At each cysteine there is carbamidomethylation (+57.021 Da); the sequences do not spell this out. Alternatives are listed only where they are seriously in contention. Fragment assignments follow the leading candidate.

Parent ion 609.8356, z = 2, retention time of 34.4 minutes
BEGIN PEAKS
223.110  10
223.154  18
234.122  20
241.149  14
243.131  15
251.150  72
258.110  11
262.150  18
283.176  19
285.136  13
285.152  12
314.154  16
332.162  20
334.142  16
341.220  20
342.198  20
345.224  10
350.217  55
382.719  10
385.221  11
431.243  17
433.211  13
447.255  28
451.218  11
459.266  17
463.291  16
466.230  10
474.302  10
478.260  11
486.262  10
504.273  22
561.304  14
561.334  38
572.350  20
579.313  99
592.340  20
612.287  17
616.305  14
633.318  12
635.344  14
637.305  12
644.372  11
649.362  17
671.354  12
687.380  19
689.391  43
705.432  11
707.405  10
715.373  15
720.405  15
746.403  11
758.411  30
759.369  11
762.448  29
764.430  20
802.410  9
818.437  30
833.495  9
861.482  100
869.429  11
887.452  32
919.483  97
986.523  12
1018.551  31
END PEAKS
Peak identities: 262.150: y(2)+ | 474.302: y(4)+ | 561.334: y(5)+ | 689.391: y(6)+ | 818.437: y(7)+ | 919.483: y(8)+ | 1018.551: y(9)+
Leading candidate: SLVTEQSLVSR
Estimated probability: 99%
Modifications: none
Mass error: -4.0 ppm
Bond coverage: 7 of 10
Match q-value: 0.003
Residues the ladder does not order: S1-L2, L8-V9, S10-R11

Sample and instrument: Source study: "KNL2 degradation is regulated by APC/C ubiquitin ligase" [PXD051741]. The sample material stems from Arabidopsis thaliana. Protease: trypsin. Instrument used: maXis.